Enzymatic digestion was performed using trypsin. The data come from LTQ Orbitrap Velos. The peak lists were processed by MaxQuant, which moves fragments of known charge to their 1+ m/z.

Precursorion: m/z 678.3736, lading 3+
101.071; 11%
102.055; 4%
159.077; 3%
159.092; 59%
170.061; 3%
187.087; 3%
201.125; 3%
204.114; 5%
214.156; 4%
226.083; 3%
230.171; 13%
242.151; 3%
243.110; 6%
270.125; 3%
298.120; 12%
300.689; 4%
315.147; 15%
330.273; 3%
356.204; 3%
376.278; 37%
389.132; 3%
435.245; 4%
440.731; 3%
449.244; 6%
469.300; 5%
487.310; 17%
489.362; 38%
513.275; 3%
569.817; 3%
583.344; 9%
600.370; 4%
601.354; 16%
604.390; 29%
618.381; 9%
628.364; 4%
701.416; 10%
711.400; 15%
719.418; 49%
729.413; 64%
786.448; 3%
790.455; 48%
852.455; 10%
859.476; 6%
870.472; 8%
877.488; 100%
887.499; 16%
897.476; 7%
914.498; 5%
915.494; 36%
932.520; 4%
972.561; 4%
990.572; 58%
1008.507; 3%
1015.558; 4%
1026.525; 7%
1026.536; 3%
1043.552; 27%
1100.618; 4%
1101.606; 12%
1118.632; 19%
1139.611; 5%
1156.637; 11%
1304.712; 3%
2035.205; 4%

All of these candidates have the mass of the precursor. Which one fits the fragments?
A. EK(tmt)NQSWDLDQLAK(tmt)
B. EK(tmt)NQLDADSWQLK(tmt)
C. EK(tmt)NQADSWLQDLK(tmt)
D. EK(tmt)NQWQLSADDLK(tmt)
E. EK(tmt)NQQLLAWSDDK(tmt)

D, sequence EK(tmt)NQWQLSADDLK(tmt). b and y ions matched in the spectrum: 5 for A, 6 for B, 8 for C, 15 for D and 5 for E.

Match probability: 99%
Ion assignments:
101.07  Imm-Q
102.06  a1
159.08  int(SA)
159.09  Imm-W
201.13  int(LS)
214.16  int(QL-CO)
230.17  tag ion
242.15  int(QL)
243.11  int(NQ)
315.15  int(QW)
356.20  b4-H2O^2+
376.28  y1
389.13  int(SADD)
449.24  b5-H2O^2+
469.30  b2-H2O
487.31  b2
489.36  y2
513.28  b6-H2O^2+
569.82  b7-H2O^2+
583.34  b3-H2O
600.37  int(K(tmt)NQ)
601.35  b3
604.39  y3
701.42  a4
711.40  b4-H2O
719.42  y4
729.41  b4
786.45  int(K(tmt)NQW)
790.46  y5
859.48  y6-H2O
877.49  y6
887.50  a5
897.48  b5-H2O
915.49  b5
972.56  y7-H2O
990.57  y7
1015.56  a6
1026.53  b6-NH3
1043.55  b6
1100.62  y8-H2O
1101.61  y8-NH3
1118.63  y8
1139.61  b7-NH3
1156.64  b7
1304.71  y9